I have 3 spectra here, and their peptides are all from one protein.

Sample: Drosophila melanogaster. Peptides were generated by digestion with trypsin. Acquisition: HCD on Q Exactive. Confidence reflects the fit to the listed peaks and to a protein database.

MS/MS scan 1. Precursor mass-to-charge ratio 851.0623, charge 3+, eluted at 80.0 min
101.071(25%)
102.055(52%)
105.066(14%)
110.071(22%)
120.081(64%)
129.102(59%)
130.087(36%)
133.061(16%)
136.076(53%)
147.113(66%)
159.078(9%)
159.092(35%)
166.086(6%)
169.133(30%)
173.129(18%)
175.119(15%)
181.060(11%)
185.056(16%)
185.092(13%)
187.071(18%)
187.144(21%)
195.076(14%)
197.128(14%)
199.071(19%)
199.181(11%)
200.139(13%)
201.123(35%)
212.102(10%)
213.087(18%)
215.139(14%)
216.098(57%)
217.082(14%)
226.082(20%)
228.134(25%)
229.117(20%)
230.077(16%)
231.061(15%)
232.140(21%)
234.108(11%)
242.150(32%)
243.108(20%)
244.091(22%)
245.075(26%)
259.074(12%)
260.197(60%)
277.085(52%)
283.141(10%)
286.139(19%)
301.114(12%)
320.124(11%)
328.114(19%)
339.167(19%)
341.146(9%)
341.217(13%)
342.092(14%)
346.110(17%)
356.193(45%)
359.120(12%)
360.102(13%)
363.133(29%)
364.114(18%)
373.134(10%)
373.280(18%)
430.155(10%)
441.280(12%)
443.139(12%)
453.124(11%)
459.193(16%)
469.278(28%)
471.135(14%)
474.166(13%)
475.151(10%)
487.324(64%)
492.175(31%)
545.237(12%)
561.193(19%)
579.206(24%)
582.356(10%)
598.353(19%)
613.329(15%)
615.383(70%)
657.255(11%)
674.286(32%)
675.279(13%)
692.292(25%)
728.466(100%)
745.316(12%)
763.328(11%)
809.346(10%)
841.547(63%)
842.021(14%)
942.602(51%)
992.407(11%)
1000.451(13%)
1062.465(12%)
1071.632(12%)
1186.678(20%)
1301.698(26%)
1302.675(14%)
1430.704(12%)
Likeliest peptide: SQM(+15.99)ESIADNEEDDETLLQNILK
Assignment confidence: 99%
Annotation: y1 (147.113), y2 (260.197), y3 (373.280), y3++ (187.144), y4 (487.324), y5 (615.383), y6 (728.466), y7 (841.547), y8 (942.602), y9 (1071.632), y10 (1186.678), y11 (1301.698), b2 (216.098), b3 (363.133), b4 (492.175), b5 (579.206), b6 (692.292), b7 (763.328), b9 (992.407), y1-H2O (129.102), y1-NH3 (130.087), y5-NH3 (598.353), b2-NH3 (199.071), b3-NH3 (346.110), b4-H2O (474.166), b4-NH3 (475.151), b5-H2O (561.193), b6-H2O (674.286), b7-H2O (745.316), internal AD-CO (159.078), internal SI-CO (173.129), internal AD (187.071), internal TL-H2O (197.128), internal NI-CO (200.139), internal SI (201.123), internal TL (215.139), internal ES (217.082), internal NE-H2O (226.082), internal NI (228.134), internal DN (230.077), internal DD (231.061), internal LQ (242.150), internal QN (243.108), internal NE (244.091), internal ED (245.075), internal M(+15.99)E-H2O (259.074), internal M(+15.99)E (277.085), internal ADN (301.114), internal NIL (341.217), internal EDD-H2O (342.092), internal LQN (356.193), internal DNE (359.120), internal EDD (360.102), internal M(+15.99)ES (364.114), internal NEE (373.134), internal ADNE (430.155), internal LLQN (469.278), Imm-Q (101.071), Imm-E (102.055)

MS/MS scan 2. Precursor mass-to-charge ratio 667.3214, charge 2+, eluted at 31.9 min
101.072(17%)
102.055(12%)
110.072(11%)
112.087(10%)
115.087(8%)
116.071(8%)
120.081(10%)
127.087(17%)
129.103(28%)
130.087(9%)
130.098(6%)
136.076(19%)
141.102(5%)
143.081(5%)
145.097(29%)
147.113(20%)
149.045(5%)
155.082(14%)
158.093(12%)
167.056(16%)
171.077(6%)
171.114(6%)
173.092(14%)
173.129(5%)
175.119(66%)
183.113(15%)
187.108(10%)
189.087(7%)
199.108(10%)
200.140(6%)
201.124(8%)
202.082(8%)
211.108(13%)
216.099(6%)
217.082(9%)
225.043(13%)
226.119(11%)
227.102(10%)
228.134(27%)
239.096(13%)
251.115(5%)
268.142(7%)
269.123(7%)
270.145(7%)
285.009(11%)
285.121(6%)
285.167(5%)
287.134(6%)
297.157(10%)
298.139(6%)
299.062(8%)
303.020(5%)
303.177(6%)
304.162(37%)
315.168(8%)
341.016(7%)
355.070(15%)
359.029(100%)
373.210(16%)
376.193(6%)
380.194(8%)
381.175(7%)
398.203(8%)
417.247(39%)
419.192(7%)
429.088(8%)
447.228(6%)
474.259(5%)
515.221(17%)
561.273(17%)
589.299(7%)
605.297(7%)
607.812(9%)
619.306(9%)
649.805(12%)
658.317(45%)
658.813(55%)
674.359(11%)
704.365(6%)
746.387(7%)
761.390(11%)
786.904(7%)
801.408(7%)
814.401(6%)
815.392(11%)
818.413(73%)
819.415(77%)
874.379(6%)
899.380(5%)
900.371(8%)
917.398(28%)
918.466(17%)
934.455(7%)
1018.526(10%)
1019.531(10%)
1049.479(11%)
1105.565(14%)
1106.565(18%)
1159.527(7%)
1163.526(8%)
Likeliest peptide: QRDDSISDIER
Assignment confidence: 99%
Annotation: y1 (175.119), y2 (304.162), y3 (417.247), y5 (619.306), y7 (819.415), y8 (934.455), y9 (1049.479), b2 (285.167), b4 (515.221), b8 (917.398), b10 (1159.527), y1-NH3 (158.093), y2-NH3 (287.134), y7-H2O (801.408), b2-NH3 (268.142), b8-H2O (899.380), b8-NH3 (900.371), a1 (101.072), precursor-H2O++ (658.317), precursor-NH3++ (658.813), Imm-E (102.055), Imm-R-NH3 (112.087)

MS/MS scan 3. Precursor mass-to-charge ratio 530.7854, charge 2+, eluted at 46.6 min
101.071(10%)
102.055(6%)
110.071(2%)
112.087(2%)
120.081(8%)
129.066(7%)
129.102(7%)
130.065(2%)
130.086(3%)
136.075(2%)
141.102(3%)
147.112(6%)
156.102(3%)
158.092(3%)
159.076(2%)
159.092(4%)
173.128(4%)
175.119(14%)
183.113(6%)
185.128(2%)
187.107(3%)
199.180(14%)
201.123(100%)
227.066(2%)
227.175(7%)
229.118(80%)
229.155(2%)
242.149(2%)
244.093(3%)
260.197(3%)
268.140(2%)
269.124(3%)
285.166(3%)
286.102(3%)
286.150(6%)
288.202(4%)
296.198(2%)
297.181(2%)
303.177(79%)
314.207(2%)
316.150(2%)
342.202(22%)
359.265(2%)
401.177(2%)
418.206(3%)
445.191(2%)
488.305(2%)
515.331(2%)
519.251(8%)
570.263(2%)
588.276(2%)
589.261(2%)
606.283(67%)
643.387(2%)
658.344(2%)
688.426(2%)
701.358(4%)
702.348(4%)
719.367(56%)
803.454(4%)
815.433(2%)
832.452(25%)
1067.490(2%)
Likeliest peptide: DLLLSTDQR
Assignment confidence: 99%
Annotation: y1 (175.119), y2 (303.177), y3 (418.206), y4 (519.251), y5 (606.283), y6 (719.367), y7 (832.452), b2 (229.118), b3 (342.202), y1-NH3 (158.092), y2-H2O (285.166), y2-NH3 (286.150), y3-NH3 (401.177), y5-H2O (588.276), y5-NH3 (589.261), y6-H2O (701.358), a2 (201.123), a3 (314.207), internal LL-CO (199.180), internal LL (227.175), internal DQ (244.093), Imm-Q (101.071), Imm-R-NH3 (112.087)

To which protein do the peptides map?
IP09819p (Dmel\CG15602, Q4QQ70).

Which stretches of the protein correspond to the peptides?
DLLLSTDQR (172-180), QRDDSISDIER (206-216), SQMESIADNEEDDETLLQNILK (235-256).

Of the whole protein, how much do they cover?
Covered: 42 of 342 residues = 12%.